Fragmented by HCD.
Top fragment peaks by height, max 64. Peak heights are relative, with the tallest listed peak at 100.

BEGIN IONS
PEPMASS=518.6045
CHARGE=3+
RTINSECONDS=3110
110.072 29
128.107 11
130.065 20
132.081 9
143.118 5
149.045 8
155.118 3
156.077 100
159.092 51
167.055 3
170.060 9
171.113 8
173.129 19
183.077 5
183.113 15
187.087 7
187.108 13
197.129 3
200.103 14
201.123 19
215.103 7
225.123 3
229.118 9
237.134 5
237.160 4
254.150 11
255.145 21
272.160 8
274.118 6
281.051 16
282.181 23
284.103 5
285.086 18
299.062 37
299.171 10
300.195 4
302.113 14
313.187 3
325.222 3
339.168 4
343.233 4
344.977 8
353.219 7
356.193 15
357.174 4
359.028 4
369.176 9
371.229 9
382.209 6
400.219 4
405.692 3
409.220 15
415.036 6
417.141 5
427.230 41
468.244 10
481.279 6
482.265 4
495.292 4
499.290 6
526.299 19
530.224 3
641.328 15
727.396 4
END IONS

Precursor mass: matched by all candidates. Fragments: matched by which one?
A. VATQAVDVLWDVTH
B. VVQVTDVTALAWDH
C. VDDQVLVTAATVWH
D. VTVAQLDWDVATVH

D (VTVAQLDWDVATVH). The b and y ion matches total 5 for A, 1 for B, 2 for C and 11 for D.

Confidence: near certain
Marked peaks: {"y1": 156.077, "imm. W": 159.092, "y4": 427.230, "imm. H": 110.072, "b3-H2O": 282.181, "y2": 255.145, "y5": 526.299, "b2": 201.123, "a2": 173.129, "y3": 356.193, "y6": 641.328, "y4-H2O": 409.220, "b2-H2O": 183.113, "internal-DW": 302.113, "internal-AQ": 200.103, "internal-DV-CO": 187.108, "internal-TVA-H2O": 254.150, "internal-VAQ": 299.171, "b4": 371.229, "internal-LD": 229.118, "internal-VA": 171.113, "internal-TVA": 272.160, "internal-DV": 215.103, "b4-H2O": 353.219, "b5": 499.290, "internal-DW-CO": 274.118, "b5-H2O": 481.279, "internal-VA-CO": 143.118, "internal-DWD": 417.141, "y2-H2O": 237.134, "internal-QLD": 357.174, "b7": 727.396, "b5-NH3": 482.265, "b3": 300.195, "a4": 343.233, "internal-TVAQ": 400.219, "internal-LDWD": 530.224, "internal-AQL": 313.187}